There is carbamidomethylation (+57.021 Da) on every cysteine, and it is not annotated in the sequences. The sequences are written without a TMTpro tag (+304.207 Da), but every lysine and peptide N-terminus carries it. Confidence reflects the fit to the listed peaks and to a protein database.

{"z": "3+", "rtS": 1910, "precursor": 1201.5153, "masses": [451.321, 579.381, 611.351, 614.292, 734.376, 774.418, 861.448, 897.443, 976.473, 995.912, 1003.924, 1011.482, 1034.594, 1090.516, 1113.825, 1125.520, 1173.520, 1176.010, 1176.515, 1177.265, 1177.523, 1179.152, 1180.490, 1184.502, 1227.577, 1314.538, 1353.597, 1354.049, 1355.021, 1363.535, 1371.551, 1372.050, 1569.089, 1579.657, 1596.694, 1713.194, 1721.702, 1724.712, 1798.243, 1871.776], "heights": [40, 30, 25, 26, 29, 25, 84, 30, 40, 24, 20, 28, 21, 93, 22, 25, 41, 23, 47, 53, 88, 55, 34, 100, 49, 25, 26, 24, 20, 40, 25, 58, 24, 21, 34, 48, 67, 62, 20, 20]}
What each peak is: 451.321 -> y1 +K, 611.351 -> y2 +C, 774.418 -> y3 +Y, 861.448 -> y4 +S, 976.473 -> y5 +D, 1090.516 -> y6 +N, 1227.577 -> y7 +H, 614.292 -> y7^2, 1003.924 -> y13^2, 734.376 -> b4, 897.443 -> b5 +Y, 1011.482 -> b6 +N, 1125.520 -> b7 +N, 1596.694 -> b11, 1371.551 -> b20^2, 1579.657 -> b11-NH3, 1372.050 -> b20^2 13C
Peptide call: SNNNYNNNNNECNNNNYHNDSYCK
Probability correct: 99%
Formula: C132[13C]14H214N44[15N]4O55S2
Calculated monoisotopic mass: 3601.5217 Da
Error: +0.7 ppm
Share of listed intensity explained: 42%
Cleavages seen: 12 of 23
Protein's organism: Plasmodium falciparum
Precursor neutral mass: 3601.524 Da
Residues the ladder does not order: S1-N4, N8-E11, C12-Y17

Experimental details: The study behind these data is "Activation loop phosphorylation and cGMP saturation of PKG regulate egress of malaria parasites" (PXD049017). Source organism: Plasmodium falciparum 3D7. Sample details: strain: 3D7; material: schizonts; treatment: compound 2 for 2 h then washout for 15 min; extract: phosphopeptides (SMOAC TiO2 and Fe-NTA), high pH reversed-phase fraction; tmt mix: PKG-GFP control, pkg T695A and pkg T695E lines (rapamycin treated), 3 biological x 2 technical replicates; fraction: 4. Proteins were subjected to digestion with trypsin. Peptides were fragmented with CID and the spectra were recorded on Orbitrap Eclipse.